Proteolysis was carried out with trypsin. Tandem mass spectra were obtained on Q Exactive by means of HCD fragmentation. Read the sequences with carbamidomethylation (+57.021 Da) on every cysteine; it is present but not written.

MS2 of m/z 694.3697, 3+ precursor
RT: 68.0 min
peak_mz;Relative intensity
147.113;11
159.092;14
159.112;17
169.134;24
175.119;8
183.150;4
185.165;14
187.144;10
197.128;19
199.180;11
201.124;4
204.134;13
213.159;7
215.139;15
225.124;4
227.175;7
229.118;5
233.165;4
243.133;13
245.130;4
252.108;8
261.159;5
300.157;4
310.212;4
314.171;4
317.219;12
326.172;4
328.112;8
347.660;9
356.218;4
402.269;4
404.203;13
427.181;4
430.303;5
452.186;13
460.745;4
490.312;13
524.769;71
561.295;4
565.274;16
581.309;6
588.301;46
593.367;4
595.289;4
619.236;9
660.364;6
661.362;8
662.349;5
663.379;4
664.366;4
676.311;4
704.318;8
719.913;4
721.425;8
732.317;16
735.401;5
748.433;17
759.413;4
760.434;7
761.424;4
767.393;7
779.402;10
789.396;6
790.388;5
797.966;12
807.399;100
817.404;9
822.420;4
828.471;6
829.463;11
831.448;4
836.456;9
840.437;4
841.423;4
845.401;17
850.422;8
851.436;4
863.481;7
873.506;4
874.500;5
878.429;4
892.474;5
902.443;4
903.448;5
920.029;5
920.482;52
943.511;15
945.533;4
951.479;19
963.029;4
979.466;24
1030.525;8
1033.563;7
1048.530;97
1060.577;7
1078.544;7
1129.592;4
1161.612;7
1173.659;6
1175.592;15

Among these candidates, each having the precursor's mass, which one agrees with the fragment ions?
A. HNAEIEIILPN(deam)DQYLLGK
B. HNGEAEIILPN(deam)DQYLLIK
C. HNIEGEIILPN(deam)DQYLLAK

Answer: A
Match counts for b and y ions: 22 for A, 4 for B and 2 for C.

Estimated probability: 99%
Fragment matches:
147.113: y1
204.134: y2
317.219: y3
159.112: y3++
430.303: y4
593.367: y5
721.425: y6
836.456: y7
951.479: y8
1048.530: y9
524.769: y9++
1161.612: y10
581.309: y10++
252.108: b2
452.186: b4
565.274: b5
347.660: b6++
807.399: b7
404.203: b7++
920.482: b8
460.745: b8++
1033.563: b9
1030.525: y9-H2O
676.311: b6-H2O
789.396: b7-H2O
903.448: b8-NH3
817.404: b14-H2O++
779.402: a7
199.180: internal II-CO
215.139: internal EI-CO
225.124: internal EI-H2O
227.175: internal II
243.133: internal EI
314.171: internal AEI
326.172: internal LPN(deam)
328.112: internal PN(deam)D
356.218: internal IEI
619.236: internal PN(deam)DQY
732.317: internal PN(deam)DQYL